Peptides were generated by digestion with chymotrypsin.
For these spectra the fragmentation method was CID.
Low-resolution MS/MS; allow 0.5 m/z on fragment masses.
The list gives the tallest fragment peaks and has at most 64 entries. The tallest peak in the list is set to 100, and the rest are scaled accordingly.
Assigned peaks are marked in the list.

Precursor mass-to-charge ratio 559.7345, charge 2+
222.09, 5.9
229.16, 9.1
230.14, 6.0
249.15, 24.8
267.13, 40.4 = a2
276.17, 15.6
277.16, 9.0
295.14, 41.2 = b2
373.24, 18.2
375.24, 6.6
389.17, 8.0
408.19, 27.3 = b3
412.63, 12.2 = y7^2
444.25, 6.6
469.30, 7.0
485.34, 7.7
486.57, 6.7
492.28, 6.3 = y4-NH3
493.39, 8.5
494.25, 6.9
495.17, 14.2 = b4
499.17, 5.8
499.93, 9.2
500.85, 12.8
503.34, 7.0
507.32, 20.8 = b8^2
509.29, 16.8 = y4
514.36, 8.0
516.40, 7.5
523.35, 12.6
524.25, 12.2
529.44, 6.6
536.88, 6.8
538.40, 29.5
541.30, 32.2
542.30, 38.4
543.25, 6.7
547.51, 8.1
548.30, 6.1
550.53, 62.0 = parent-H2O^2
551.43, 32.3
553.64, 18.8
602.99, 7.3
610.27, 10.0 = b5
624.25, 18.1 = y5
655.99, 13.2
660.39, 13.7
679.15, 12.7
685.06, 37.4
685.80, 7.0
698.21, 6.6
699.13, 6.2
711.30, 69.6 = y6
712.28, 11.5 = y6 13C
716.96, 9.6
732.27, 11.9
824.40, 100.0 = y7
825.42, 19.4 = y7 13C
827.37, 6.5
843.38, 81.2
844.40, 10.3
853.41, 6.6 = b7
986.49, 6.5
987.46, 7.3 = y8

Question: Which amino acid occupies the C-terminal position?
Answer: Serine (S)

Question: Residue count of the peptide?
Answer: Its length is 9 residues.

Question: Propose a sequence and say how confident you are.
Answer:
* MYLSDSRC[+57.0215]S (very strong, 99%)

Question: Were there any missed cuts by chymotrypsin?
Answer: missed=2; after Y2 and L3.

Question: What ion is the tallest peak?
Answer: m/z 824.40 = y7; the last 7 residues (LSDSRCS), charge 1+.